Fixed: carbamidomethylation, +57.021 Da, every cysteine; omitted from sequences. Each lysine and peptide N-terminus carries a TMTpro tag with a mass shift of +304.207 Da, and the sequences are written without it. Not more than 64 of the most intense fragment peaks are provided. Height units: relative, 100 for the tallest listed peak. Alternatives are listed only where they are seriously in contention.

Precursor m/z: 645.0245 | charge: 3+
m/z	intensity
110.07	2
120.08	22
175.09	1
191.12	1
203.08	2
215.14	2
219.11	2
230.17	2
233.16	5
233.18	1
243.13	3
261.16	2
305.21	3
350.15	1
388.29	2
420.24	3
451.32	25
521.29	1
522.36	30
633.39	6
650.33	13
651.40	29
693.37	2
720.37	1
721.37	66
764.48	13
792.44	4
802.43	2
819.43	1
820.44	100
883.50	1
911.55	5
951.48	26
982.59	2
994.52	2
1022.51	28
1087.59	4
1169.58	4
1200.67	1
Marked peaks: 451.32 [y(1)], 522.36 [y(2)], 651.40 [y(3)], 764.48 [y(4)], 911.55 [y(5)], 982.59 [y(6)], 420.24 [b(1)], 521.29 [b(2)], 650.33 [b(3)], 721.37 [b(4)], 820.44 [b(5)], 951.48 [b(6)], 1022.51 [b(7)], 1169.58 [b(8)], 633.39 [y(3)-H2O], 802.43 [b(5)-H2O], 693.37 [a(4)], 792.44 [a(5)], 994.52 [a(7)], 175.09 [int. MA-CO], 191.12 [int. AF-CO], 203.08 [int. MA], 215.14 [int. LE-CO], 219.11 [int. AF], 233.16 [int. FL-CO], 243.13 [int. LE], 261.16 [int. FL], 350.15 [int. MAF], 120.08 [imm. F], 305.21 [cleaved tag]
Peptide: DTEAVMAFLEAK, near certain
Theoretical neutral mass: 1932.0523 Da; Mass error: -0.3 ppm; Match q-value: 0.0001; Precursor neutral mass: 1932.052 Da; Order not shown by the fragments: none

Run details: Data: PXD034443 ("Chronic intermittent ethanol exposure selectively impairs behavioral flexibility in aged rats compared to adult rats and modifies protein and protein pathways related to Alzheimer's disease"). Origin (species): Rattus norvegicus. Experimental condition: material: hippocampus; time: aged (70 weeks old at start); tmt mix: ethanol gavage and water gavage rats; fraction: 3. Protease used: trypsin. Spectrometer: Q Exactive HF.